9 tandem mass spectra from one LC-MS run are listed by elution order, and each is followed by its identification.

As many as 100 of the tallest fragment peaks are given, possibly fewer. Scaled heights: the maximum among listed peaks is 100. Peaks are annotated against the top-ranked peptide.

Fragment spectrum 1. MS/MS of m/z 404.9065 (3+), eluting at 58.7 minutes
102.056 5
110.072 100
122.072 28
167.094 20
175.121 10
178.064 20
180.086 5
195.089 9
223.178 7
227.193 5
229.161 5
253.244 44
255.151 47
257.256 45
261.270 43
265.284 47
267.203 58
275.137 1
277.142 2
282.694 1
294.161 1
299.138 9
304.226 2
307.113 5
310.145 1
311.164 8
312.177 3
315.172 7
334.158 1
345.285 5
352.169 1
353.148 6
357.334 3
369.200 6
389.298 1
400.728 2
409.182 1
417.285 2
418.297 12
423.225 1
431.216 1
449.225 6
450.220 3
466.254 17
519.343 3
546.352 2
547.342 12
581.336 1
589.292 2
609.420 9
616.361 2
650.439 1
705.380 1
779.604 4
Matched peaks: 175.121 = y1 | 312.177 = y2 | 369.200 = y3 | 466.254 = y4 | 418.297 = b1 | 547.342 = b2 | 352.169 = y3-NH3 | 449.225 = y4-NH3 | 616.361 = b3-H2O | 519.343 = a2 | 102.056 = Imm-E | 110.072 = Imm-H
Proposed sequence: [TMTpro]-IESLPGHR - 0.99
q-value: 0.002

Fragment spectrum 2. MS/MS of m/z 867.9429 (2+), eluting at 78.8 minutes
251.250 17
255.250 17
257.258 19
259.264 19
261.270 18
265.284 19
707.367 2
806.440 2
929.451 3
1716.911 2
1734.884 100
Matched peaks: 929.451 = y5 | 707.367 = b3 | 806.440 = b4 | 1734.884 = parent
Proposed sequence: [TMTpro]-EC[Carbamidomethyl]LVC[Carbamidomethyl]TGC[Carbamidomethyl]K[TMTpro] - 0.90
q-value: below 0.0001

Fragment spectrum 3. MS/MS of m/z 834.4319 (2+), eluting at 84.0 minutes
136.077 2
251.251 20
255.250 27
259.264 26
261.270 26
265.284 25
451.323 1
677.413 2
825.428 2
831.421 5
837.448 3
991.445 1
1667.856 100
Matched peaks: 451.323 = y1 | 677.413 = y3 | 837.448 = y4 | 831.421 = b4 | 991.445 = b5 | 825.428 = parent-H2O++ | 1667.856 = parent | 136.077 = Imm-Y
Proposed sequence: [TMTpro]-TFYDC[Carbamidomethyl]PEK[TMTpro] - 0.90
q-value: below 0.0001

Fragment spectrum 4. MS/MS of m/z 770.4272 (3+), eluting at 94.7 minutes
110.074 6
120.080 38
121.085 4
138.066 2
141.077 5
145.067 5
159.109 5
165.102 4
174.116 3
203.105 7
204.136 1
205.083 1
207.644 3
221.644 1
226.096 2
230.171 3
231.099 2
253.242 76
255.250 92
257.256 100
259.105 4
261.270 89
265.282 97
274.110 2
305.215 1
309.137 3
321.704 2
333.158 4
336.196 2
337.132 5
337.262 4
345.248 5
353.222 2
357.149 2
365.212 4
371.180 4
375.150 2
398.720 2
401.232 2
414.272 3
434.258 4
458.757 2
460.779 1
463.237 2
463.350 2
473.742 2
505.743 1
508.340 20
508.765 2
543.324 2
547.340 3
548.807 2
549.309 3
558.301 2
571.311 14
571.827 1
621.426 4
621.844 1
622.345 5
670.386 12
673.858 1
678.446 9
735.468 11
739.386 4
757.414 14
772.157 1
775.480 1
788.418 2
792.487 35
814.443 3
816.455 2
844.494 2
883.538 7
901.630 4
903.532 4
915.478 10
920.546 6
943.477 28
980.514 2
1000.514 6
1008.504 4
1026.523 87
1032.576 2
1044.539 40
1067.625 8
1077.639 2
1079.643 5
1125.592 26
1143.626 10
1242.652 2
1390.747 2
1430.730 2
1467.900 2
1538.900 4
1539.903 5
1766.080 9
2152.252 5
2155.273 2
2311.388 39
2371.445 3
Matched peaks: 508.340 = y2 | 621.426 = y3 | 678.446 = y4 | 735.468 = y5 | 792.487 = y6 | 920.546 = y7 | 460.779 = y7++ | 1067.625 = y8 | 221.644 = b1++ | 571.311 = b2 | 670.386 = b3 | 757.414 = b4 | 814.443 = b5 | 943.477 = b6 | 1044.539 = b7 | 1242.652 = b9 | 621.844 = b9++ | 903.532 = y7-NH3 | 398.720 = b5-H2O++ | 463.237 = b6-H2O++ | 1026.523 = b7-H2O | 1125.592 = b8-H2O | 414.272 = a1 | 543.324 = a2 | 333.158 = internal-FQG | 375.150 = internal-SGET | 110.074 = Imm-H | 120.080 = Imm-F | 305.215 = cleaved tag | 121.085 = Imm-F isotope
Proposed sequence: [TMTpro]-HEVSGETVVFQGGGLGK[TMTpro] - 0.99
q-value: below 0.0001

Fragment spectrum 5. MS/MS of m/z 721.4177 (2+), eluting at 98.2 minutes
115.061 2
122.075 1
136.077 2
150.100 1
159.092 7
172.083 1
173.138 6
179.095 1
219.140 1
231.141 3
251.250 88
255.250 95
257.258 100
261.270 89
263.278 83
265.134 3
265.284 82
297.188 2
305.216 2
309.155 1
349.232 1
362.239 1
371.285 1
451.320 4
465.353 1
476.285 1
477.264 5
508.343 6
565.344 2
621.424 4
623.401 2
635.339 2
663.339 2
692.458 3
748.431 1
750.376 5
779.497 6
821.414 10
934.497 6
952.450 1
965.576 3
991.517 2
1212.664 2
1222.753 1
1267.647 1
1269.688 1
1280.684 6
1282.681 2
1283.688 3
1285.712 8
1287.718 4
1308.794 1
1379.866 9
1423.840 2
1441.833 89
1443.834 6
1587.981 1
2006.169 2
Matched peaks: 451.320 = y1 | 508.343 = y2 | 621.424 = y3 | 692.458 = y4 | 779.497 = y5 | 965.576 = y6 | 362.239 = b1 | 477.264 = b2 | 663.339 = b3 | 750.376 = b4 | 821.414 = b5 | 934.497 = b6 | 991.517 = b7 | 1441.833 = parent | 159.092 = Imm-W | 305.216 = cleaved tag
Proposed sequence: [TMTpro]-GDWSALGK[TMTpro] - 0.90
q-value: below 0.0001

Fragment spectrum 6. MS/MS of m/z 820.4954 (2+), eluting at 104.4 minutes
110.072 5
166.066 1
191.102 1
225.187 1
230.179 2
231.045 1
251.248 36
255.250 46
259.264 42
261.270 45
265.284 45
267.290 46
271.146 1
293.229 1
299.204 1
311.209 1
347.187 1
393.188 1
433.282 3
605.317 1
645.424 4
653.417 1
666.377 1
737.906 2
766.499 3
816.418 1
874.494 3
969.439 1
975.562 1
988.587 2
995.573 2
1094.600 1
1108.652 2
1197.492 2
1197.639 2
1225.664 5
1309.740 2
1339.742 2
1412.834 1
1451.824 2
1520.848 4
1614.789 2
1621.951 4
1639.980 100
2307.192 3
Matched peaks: 653.417 = y3 | 766.499 = y4 | 995.573 = y6 | 1108.652 = y7 | 645.424 = b3 | 874.494 = b5 | 1639.980 = parent
Proposed sequence: [TMTpro]-QVLNDLTTK[TMTpro] - 0.90
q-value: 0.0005

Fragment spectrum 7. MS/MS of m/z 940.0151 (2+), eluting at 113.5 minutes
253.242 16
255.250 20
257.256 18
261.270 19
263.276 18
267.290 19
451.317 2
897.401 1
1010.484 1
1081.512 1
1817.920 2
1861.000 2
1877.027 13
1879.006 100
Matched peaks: 451.317 = y1 | 897.401 = b5 | 1010.484 = b6 | 1081.512 = b7 | 1879.006 = parent
Proposed sequence: [TMTpro]-DC[Carbamidomethyl]SETLATFVK[TMTpro] - 0.90
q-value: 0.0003

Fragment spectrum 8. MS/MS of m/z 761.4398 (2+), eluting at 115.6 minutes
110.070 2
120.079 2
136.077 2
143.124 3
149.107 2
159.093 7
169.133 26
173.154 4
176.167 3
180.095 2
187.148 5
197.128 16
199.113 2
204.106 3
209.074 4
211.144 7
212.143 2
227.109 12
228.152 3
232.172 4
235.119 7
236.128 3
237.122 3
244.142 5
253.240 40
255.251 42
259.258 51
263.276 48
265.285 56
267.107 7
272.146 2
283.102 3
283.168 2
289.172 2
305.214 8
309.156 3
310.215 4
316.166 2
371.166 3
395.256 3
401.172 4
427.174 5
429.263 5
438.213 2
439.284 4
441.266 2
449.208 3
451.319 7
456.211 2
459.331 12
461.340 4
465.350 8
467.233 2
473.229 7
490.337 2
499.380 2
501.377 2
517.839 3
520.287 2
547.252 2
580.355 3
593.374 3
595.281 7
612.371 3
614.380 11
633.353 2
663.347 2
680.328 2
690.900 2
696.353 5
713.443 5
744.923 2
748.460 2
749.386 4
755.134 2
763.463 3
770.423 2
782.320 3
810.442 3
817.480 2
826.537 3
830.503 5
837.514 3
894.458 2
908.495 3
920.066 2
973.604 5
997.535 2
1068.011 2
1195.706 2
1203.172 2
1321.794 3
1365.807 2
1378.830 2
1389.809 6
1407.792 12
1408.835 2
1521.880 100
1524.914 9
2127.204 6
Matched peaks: 451.319 = y1 | 614.380 = y2 | 713.443 = y3 | 826.537 = y4 | 973.604 = y5 | 696.353 = b3 | 908.495 = b5 | 1521.880 = parent | 120.079 = Imm-F | 136.077 = Imm-Y | 305.214 = cleaved tag
Proposed sequence: [TMTpro]-EDFLVYK[TMTpro] - 0.90
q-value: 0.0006

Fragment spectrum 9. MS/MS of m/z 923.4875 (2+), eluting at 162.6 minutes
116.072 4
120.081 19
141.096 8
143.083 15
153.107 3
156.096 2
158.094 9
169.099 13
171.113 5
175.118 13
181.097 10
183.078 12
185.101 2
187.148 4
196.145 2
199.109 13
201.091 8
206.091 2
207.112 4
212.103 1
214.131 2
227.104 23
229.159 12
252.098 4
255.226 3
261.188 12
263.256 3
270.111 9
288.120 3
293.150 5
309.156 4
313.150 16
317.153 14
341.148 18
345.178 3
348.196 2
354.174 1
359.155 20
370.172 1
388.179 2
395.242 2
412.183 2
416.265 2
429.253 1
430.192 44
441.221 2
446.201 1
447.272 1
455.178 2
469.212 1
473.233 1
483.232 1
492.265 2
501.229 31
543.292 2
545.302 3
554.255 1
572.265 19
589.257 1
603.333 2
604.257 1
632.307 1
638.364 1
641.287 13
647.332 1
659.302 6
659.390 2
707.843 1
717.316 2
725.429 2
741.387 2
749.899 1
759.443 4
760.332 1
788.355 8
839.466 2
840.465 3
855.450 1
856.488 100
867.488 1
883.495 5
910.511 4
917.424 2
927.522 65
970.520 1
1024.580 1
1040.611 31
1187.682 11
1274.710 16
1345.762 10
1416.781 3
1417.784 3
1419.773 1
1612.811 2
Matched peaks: 175.118 = y1 | 416.265 = y3 | 545.302 = y4 | 759.443 = y6 | 856.488 = y7 | 927.522 = y8 | 1040.611 = y9 | 1187.682 = y10 | 1274.710 = y11 | 1345.762 = y12 | 1416.781 = y13 | 201.091 = b2 | 288.120 = b3 | 359.155 = b4 | 430.192 = b5 | 501.229 = b6 | 572.265 = b7 | 659.302 = b8 | 158.094 = y1-NH3 | 839.466 = y7-NH3 | 910.511 = y8-NH3 | 183.078 = b2-H2O | 270.111 = b3-H2O | 341.148 = b4-H2O | 412.183 = b5-H2O | 554.255 = b7-H2O | 641.287 = b8-H2O | 788.355 = b9-H2O | 473.233 = a6 | 143.083 = internal-AA | 169.099 = internal-AP | 171.113 = internal-PT-CO | 181.097 = internal-PT-H2O | 199.109 = internal-PT | 120.081 = Imm-F | 1417.784 = y13 isotope
Proposed sequence: [Acetyl]-ASSAAAASFLAPTLEQLR - 0.99
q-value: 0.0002

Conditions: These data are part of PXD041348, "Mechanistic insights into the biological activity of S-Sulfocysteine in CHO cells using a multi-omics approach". Sample: Cricetulus griseus. The sample: run type: fraction series; strain: CHO-K1 GS; material: cells; extract: tryptic peptides, high pH reversed-phase fraction; fraction: fraction 3. Protease used: trypsin. Instrument = timsTOF Pro.